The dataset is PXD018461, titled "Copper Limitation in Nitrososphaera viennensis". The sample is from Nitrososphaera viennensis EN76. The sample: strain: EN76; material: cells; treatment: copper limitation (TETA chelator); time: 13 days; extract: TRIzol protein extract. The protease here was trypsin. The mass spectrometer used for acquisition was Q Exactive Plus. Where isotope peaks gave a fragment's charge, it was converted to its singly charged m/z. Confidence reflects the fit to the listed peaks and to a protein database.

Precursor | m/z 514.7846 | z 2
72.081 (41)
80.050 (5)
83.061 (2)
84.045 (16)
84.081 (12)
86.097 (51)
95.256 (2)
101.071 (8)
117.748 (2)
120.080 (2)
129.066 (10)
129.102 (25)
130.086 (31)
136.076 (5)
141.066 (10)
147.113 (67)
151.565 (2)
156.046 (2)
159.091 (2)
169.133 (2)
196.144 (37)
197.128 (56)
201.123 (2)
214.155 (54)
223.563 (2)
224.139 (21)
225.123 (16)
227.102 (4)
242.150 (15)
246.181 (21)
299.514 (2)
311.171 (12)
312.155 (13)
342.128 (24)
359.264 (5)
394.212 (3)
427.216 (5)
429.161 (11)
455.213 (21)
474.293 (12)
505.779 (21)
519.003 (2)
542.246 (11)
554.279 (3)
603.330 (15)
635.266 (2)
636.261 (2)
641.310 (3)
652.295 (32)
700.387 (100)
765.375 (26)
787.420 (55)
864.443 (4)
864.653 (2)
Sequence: QLSPEDIVK - 0.99
Modified residues: none
Theoretical neutral mass: 1027.5550 Da
Intensity explained: 82%
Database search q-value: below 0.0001
Observed mass: 1027.555 Da
Stretches of unproven order: Q1-L2
Fragment ions: 700.387 -> y6, 147.113 -> y1, 787.420 -> y7, 214.155 -> a2, 86.097 -> L/I immonium, 72.081 -> V immonium, 652.295 -> b6-H2O, 130.086 -> y1-NH3, 765.375 -> b7-H2O, 129.102 -> y1-H2O, 342.128 -> internal PED, 505.779 -> p-H2O^2, 455.213 -> internal PEDI, 224.139 -> b2-H2O, 246.181 -> y2, 225.123 -> b2-NH3, 84.045 -> E-H2O immonium, 242.150 -> b2, 603.330 -> y5, 312.155 -> b3-NH3, 474.293 -> y4, 311.171 -> b3-H2O, 84.081 -> K-NH3 immonium, 429.161 -> internal SPED, 101.071 -> a1, 359.264 -> y3, 427.216 -> internal LSPE, 864.443 -> b8-H2O, 227.102 -> internal PE, 394.212 -> y7^2, 554.279 -> internal PEDIV, 201.123 -> internal LS